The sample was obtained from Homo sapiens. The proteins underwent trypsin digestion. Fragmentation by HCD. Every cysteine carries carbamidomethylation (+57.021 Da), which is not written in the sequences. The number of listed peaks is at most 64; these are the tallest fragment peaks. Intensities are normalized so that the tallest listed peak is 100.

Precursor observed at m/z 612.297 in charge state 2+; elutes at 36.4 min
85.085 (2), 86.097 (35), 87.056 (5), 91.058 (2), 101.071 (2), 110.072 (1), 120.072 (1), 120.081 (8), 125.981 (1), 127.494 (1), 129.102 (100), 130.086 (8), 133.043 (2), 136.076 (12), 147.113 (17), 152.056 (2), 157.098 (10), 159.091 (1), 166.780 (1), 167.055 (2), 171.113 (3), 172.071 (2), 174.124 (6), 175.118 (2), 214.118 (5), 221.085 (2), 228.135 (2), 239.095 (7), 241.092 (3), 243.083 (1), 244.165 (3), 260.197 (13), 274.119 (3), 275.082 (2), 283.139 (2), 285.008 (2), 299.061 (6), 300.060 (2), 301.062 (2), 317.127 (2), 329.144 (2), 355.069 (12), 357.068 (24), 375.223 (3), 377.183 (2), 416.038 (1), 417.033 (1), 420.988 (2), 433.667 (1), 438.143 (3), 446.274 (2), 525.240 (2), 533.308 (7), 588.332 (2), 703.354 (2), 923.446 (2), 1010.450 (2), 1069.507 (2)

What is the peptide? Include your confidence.
[Carbamyl]-IGSGYDNVDIK
Match confidence: 99%
Could also be: none found

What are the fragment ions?
86.097 → imm(L/I)
87.056 → imm(N)
129.102 → a1+
130.086 → y1-NH3+
136.076 → imm(Y)
147.113 → y1+
157.098 → b1+
214.118 → b2+
260.197 → y2+
283.139 → b3-H2O+
329.144 → DNV internal
375.223 → y3+
588.332 → y5+
703.354 → y6+
923.446 → y8+